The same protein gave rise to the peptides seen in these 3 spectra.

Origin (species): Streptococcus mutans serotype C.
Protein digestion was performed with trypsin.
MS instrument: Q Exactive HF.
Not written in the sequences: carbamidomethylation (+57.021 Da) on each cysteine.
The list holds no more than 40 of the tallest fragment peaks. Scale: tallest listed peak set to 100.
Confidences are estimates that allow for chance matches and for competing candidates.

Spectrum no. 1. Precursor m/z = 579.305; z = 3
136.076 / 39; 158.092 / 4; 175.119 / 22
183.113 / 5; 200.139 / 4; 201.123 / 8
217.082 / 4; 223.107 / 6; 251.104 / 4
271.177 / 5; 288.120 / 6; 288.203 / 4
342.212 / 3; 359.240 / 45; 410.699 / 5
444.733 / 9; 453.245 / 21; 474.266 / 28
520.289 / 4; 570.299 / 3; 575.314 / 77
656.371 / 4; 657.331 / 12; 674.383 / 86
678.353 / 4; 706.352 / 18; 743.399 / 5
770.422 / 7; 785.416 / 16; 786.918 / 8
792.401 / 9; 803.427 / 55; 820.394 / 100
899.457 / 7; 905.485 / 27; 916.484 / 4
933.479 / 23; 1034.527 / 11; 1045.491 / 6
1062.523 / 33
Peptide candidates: {"YSIRGENIEVTDAIR": 0.99}
Interpreted peaks: 175.12 y1 | 288.20 y2 | 359.24 y3 | 474.27 y4 | 575.31 y5 | 674.38 y6 | 803.43 y7 | 743.40 y13^2 | 786.92 y14^2 | 251.10 b2 | 520.29 b4 | 706.35 b6 | 820.39 b7 | 410.70 b7^2 | 933.48 b8 | 1062.52 b9 | 158.09 y1-17 | 271.18 y2-17 | 342.21 y3-17 | 656.37 y6-18 | 785.42 y7-18 | 678.35 y12-17^2 | 1045.49 b9-17 | 223.11 a2 | 792.40 a7 | 905.49 a8 | 1034.53 a9 | 183.11 internal SI-18 | 201.12 internal SI | 217.08 internal TD | 288.12 internal TDA | 136.08 imm(Y)

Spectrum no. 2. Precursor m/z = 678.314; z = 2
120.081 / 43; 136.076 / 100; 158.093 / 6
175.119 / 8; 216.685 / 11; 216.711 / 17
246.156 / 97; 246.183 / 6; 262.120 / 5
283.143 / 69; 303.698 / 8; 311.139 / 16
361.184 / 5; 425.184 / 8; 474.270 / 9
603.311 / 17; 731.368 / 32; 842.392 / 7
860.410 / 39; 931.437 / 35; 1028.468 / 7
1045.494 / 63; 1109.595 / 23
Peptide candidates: {"YFNAEQELDAR": 0.99}
Interpreted peaks: 175.12 y1 | 246.16 y2 | 361.18 y3 | 474.27 y4 | 603.31 y5 | 731.37 y6 | 860.41 y7 | 931.44 y8 | 1045.49 y9 | 311.14 b2 | 425.18 b3 | 158.09 y1-17 | 842.39 y7-18 | 1028.47 y9-17 | 283.14 a2 | 262.12 internal FN | 120.08 imm(F) | 136.08 imm(Y)

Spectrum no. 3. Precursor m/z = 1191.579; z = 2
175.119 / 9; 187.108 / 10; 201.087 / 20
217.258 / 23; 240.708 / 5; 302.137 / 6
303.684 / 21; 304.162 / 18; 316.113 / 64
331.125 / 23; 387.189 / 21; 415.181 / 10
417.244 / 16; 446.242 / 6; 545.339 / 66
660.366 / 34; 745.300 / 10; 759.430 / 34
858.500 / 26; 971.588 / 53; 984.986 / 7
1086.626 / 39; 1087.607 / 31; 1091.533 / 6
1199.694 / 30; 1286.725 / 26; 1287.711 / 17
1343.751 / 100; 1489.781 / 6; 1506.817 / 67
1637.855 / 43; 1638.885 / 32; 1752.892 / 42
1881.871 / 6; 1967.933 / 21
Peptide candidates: {"AEDVSQDMYGSIDLVVDKIER": 0.99}
Interpreted peaks: 175.12 y1 | 304.16 y2 | 417.24 y3 | 545.34 y4 | 660.37 y5 | 759.43 y6 | 858.50 y7 | 971.59 y8 | 1086.63 y9 | 1199.69 y10 | 1286.73 y11 | 1343.75 y12 | 1506.82 y13 | 1637.86 y14 | 1752.89 y15 | 1091.53 y19^2 | 201.09 b2 | 316.11 b3 | 415.18 b4 | 745.30 b7 | 1489.78 y13-17 | 387.19 a4 | 187.11 internal VS | 331.13 internal SQD

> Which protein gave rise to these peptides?
Ribosome hibernation promoting factor (raiA, A0AAX1K1E3).

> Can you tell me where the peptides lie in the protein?
YSIRGENIEVTDAIR (4-18), YFNAEQELDAR (31-41), AEDVSQDMYGSIDLVVDKIER (67-87).

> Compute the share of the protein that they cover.
Out of 182 residues, 47; that is 26%.